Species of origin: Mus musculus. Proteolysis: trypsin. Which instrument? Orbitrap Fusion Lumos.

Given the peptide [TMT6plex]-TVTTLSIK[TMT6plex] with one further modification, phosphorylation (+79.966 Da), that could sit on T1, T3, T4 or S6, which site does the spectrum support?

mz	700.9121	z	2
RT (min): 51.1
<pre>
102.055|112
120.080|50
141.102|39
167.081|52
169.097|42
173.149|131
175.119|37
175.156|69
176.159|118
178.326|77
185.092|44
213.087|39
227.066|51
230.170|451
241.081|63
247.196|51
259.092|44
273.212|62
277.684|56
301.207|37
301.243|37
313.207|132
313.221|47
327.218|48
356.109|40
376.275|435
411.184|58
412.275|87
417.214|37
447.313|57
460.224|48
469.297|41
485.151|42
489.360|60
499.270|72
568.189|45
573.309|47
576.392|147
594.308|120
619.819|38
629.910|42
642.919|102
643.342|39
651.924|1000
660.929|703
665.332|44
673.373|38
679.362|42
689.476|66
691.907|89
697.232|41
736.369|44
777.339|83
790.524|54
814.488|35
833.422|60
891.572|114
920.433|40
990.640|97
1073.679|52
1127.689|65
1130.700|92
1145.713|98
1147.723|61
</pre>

It sits on T1: [TMT6plex]-T[Phospho]VTTLSIK[TMT6plex]. The ion evidence from b1 at 411.184, y6 at 891.572 and y7 at 990.640 matches a modified T1 and not a modification on T3. Checked against b1 at 411.184, y6 at 891.572 and y7 at 990.640: T1 fits, no fit for T4. The evidence from y3 at 576.392, y6 at 891.572 and y7 at 990.640 fits T1 and not S6.

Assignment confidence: almost certain, 99%
Ions assigned:
- y1, 376.275
- y2, 489.360
- y3, 576.392
- y4, 689.476
- y5, 790.524
- y6, 891.572
- y7, 990.640
- b1, 411.184
- b2-H3PO4, 412.275
- b6-H3PO4, 814.488
- prec-H3PO4²⁺, 651.924
- prec-H2O²⁺, 691.907
- tag ion, 230.170